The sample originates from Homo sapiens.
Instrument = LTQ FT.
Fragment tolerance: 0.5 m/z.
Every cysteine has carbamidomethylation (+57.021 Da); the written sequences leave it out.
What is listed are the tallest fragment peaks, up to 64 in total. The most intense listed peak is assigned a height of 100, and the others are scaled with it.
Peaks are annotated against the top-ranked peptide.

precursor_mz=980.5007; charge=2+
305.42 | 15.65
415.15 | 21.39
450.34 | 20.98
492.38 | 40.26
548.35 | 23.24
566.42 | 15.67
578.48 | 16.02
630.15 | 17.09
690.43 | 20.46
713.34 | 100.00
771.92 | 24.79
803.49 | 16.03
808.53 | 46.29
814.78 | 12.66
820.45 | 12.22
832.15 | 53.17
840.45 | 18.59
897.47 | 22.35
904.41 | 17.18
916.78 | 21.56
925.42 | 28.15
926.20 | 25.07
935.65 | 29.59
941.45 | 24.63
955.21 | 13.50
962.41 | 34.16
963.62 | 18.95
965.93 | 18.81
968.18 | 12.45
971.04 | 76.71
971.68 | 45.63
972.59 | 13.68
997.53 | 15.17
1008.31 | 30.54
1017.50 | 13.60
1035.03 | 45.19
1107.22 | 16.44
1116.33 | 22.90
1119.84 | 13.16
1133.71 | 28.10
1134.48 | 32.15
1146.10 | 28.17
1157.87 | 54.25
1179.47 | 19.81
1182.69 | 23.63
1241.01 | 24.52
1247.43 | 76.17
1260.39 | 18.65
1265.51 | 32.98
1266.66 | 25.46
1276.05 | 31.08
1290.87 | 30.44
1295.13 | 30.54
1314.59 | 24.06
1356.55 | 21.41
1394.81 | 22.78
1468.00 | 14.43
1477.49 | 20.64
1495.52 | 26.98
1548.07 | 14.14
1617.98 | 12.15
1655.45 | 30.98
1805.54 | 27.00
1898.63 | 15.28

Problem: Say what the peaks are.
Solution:
713.34,y6
925.42,y8
803.49,b7
904.41,b8
1134.48,b10
1247.43,b11
1394.81,b12
1495.52,b13
1655.45,b14
1116.33,b10-H2O
1477.49,b13-H2O
971.04,p-H2O(2+)

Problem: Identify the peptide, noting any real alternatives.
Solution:
  EALVQYVTMVIFTCSAK | 0.99

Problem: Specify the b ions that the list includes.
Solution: b7, b8, b10, b11, b12, b13 and b14.

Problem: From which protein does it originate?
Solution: Polyunsaturated fatty acid lipoxygenase ALOX15B (ALOX15B, O15296), residues 536 to 552.

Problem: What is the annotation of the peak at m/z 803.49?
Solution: m/z 803.49 is identified as b7, representing the first 7 residues (EALVQYV), charge 1+.

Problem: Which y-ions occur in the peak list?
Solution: y6 and y8.